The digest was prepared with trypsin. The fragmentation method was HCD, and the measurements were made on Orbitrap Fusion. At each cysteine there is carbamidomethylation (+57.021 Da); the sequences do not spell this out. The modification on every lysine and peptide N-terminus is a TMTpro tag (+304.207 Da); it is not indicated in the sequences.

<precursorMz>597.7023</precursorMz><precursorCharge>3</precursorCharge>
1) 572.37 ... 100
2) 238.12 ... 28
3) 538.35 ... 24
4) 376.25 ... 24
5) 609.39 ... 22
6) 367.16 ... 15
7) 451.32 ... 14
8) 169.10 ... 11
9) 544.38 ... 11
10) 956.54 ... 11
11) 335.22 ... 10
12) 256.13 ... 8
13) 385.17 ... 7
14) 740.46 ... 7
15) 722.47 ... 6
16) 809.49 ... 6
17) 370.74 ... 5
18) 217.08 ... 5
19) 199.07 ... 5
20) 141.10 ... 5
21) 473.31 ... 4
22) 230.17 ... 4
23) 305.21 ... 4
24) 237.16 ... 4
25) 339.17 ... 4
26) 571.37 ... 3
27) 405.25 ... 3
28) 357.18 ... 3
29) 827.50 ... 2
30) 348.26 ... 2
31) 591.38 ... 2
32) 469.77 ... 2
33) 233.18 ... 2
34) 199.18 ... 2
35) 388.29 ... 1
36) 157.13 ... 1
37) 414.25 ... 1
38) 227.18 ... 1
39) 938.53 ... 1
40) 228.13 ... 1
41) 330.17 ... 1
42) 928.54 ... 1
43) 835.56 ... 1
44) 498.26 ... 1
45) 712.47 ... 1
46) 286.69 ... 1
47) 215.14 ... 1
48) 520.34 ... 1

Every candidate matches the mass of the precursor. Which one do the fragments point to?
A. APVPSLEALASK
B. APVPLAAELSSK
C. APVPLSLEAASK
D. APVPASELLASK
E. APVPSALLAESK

D
b and y ion matches: 7 for A, 6 for B, 6 for C, 11 for D and 6 for E.

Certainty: 99%
Assignments: int(PA-CO) (141.10); int(PA) (169.10); int(SE-H2O) (199.07); int(LL-CO) (199.18); int(SE) (217.08); int(LL) (227.18); int(PAS-H2O) (238.12); int(PAS) (256.13); intact tag (305.21); int(SEL) (330.17); a1 (348.26); b1 (376.25); int(PASE) (385.17); y1 (451.32); b2 (473.31); int(PASEL) (498.26); y2-H2O (520.34); y2 (538.35); a3 (544.38); b3 (572.37); y3-H2O (591.38); y3 (609.39); a5 (712.47); y4 (722.47); b5 (740.46); b6-H2O (809.49); b6 (827.50); y5 (835.56); a7 (928.54); b7-H2O (938.53); b7 (956.54)